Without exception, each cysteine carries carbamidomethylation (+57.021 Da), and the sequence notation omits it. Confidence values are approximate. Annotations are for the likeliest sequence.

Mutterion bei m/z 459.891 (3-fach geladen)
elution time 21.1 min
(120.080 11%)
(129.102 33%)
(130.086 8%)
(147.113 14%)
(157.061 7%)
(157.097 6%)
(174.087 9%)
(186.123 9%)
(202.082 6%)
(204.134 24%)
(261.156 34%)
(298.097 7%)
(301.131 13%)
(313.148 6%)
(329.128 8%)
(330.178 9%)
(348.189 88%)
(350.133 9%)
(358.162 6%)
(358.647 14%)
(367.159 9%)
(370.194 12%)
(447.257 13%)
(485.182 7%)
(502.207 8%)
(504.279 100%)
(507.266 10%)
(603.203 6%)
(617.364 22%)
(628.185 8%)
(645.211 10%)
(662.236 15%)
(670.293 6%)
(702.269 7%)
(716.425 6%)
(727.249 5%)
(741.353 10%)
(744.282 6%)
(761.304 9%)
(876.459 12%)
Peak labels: y1-H2O = 129.102; y1-NH3 = 130.086; y1 = 147.113; GV internal = 157.097; a2 = 174.087; y2-H2O = 186.123; b2 = 202.082; y2 = 204.134; y3 = 261.156; HC internal = 298.097; YH internal = 301.131; y4-H2O = 330.178; y4 = 348.189; y5 = 447.257; b4-NH3 = 485.182; b4 = 502.207; y6 = 504.279; y10²⁺ = 507.266; y7 = 617.364; b5-NH3 = 645.211; b5 = 662.236; y8 = 716.425; b6-NH3 = 744.282; b6 = 761.304; y9 = 876.459
Interpretation: NSYHCVIGVSGGK
Chance of being right: 0.99
Mods: only the fixed ones | Cleavages seen: 11 of 12 | Protein match: N-acetyl sugar amidotransferase (HMPREF0397_1941, D5RFF6) | Taxon: Fusobacterium nucleatum

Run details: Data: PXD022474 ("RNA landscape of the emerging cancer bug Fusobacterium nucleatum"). Sampled organism(s): Fusobacterium nucleatum subsp. nucleatum ATCC 23726. The sample was digested using trypsin. Instrument: Orbitrap Fusion; fragmentation: HCD.